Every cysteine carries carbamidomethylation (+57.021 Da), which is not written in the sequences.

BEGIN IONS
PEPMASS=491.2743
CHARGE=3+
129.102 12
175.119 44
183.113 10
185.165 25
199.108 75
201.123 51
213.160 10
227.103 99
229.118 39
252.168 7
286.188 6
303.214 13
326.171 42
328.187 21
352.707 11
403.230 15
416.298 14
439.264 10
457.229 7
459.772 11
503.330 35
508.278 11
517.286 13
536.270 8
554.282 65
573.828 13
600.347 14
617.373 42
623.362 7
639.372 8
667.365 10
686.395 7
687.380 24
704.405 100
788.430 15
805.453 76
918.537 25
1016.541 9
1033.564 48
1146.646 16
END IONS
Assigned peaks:
ion	m/z
y1 +R	175.119
y2 +K	303.214
y3 +L	416.298
y4 +S	503.330
y4 2+	252.168
y5 +N	617.373
y6 +S	704.405
y6 2+	352.707
y7 +T	805.453
y7 2+	403.230
y8 +L	918.537
y8 2+	459.772
y9 +D	1033.564
y9 2+	517.286
y10 +L	1146.646
y10 2+	573.828
y11 2+ +V	623.362
b2 +PE	227.103
b3 +V	326.171
b5 +LD	554.282
b6 +L	667.365
y2-NH3	286.188
y5-NH3	600.347
y6-H2O	686.395
y6-NH3	687.380
y7-NH3	788.430
y9-NH3	1016.541
y9-H2O 2+	508.278
b5-H2O	536.270
a2	199.108
a6	639.372
int SL-H2O	183.113
int VL-CO	185.165
int SL	201.123
int VL	213.160
int EV	229.118
int VLD	328.187
int EVLD	457.229
Best hit: PEVLDLTSNSLKR
Certainty: 0.99
Mods: none | Elemental formula: C63H110N18O22 | Error: -2.1 ppm | Explained intensity: 98% | Backbone bonds with an ion: 11 of 12 | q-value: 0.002 | Protein's organism: Homo sapiens | Termini: one end was not made by the enzyme | Order taken from the database: P1-E2

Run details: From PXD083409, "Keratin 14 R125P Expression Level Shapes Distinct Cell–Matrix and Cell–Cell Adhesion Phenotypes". The material is from Homo sapiens. Sample conditions: material: integrin adhesion complexes from keratinocytes; time: 72 h culture; extract: DTBP-crosslinked integrin adhesion complex isolation, in-gel trypsin digestion. Proteolysis was carried out with trypsin. Run on Q Exactive HF.